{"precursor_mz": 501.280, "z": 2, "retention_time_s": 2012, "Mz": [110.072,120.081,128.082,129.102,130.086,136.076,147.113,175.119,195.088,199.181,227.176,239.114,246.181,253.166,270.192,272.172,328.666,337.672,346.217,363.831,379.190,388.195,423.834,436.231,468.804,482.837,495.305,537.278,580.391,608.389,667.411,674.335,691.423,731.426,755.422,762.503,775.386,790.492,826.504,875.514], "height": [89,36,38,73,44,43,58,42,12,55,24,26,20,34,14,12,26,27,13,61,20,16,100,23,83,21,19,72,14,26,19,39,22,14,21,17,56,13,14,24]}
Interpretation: LLTHTFNR (near certain)
Mods: none | Molecular formula: C45H72N14O12 | Theoretical neutral mass: 1000.5454 Da | Bond coverage: 5 of 7
Explained peaks: 110.07 imm(H) | 120.08 imm(F) | 175.12 y1 | 199.18 a2 | 227.18 b2 | 328.67 y5-H2O++ | 337.67 y5++ | 379.19 y6-H2O++ | 388.20 y6++ | 436.23 y3 | 537.28 y4 | 674.34 y5 | 775.39 y6

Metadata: The origin of the sample is Homo sapiens. Sample details: strain: VCaP; material: prostate cancer cell line. Proteolytic enzyme: trypsin. Spectra were acquired by HCD fragmentation; the instrument was Q Exactive Plus.